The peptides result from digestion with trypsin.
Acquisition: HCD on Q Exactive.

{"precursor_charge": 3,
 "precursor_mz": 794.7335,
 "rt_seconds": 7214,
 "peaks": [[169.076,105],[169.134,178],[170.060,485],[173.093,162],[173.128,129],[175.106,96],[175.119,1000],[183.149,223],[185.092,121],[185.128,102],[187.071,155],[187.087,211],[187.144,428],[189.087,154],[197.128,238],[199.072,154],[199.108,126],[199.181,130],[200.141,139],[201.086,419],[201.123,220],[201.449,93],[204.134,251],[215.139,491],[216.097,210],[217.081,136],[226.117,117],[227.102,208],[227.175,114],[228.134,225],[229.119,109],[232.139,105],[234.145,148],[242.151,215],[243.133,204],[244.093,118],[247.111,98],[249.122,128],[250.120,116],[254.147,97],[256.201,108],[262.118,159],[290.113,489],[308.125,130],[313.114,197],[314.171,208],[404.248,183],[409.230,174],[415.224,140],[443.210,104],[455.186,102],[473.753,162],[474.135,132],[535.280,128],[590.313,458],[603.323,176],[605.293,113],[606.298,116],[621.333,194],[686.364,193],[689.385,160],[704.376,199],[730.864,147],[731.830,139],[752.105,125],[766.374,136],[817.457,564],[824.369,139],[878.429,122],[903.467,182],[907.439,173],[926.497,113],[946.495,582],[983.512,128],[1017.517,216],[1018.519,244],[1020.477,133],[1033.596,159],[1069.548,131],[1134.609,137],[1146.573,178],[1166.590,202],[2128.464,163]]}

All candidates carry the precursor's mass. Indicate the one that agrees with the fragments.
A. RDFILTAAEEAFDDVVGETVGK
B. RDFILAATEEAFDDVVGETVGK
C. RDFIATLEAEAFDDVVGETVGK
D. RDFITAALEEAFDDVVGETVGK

Choice C, RDFIATLEAEAFDDVVGETVGK. Matches among the b and y ions: 10 for A, 8 for B, 14 for C and 9 for D.

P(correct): 99%
Matched peaks: 204.134 = y2; 314.171 = LEA internal; 404.248 = y4; 409.230 = b7++; 443.210 = LEAE internal; 473.753 = b8++; 590.313 = y6; 603.323 = b5; 686.364 = b6-H2O; 689.385 = y7; 704.376 = b6; 817.457 = b7; 903.467 = y9; 946.495 = b8; 1017.517 = b9; 1018.519 = y10; 1146.573 = b10